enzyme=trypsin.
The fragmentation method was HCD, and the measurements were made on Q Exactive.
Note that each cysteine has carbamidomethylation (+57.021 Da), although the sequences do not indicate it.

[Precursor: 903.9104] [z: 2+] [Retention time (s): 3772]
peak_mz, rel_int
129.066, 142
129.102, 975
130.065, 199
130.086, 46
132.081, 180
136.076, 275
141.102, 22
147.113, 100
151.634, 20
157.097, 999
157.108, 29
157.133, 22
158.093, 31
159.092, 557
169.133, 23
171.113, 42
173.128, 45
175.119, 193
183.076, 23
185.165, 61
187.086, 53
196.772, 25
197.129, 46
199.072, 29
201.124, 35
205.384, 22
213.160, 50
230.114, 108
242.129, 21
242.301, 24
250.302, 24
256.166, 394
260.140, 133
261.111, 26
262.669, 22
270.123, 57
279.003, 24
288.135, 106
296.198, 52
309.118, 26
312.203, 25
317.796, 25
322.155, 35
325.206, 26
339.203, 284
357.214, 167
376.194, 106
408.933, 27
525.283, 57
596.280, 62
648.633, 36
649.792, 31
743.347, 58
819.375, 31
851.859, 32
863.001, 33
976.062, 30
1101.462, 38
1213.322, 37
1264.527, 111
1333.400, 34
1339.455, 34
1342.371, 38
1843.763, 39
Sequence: [+43.0058]-LVTWYDNEFGYSNR (confidence 0.90)
Modified residues: carbamylation on the N-terminus; Molecular formula: C82H111N21O26; Theoretical neutral mass: 1805.8009 Da; Precursor mass error: +3.0 ppm; Intensity explained: 71%; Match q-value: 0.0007; Residues whose order the peaks leave open: D6-E8, G10-Y11, S12-N13
What each peak is: 175.119 [y(1)]; 376.194 [y(3)]; 596.280 [y(5)]; 743.347 [y(6)]; 1101.462 [y(9)]; 1264.527 [y(10)]; 157.097 [b(1)]; 256.166 [b(2)]; 357.214 [b(3)]; 157.108 [y(1)-H2O]; 158.093 [y(1)-NH3]; 339.203 [b(3)-H2O]; 525.283 [b(4)-H2O]; 129.102 [a(1)]; 173.128 [VT-CO internal]; 201.124 [VT internal]; 260.140 [TW-CO internal]; 270.123 [TW-H2O internal]; 288.135 [TW internal]; 136.076 [Imm-Y]; 159.092 [Imm-W]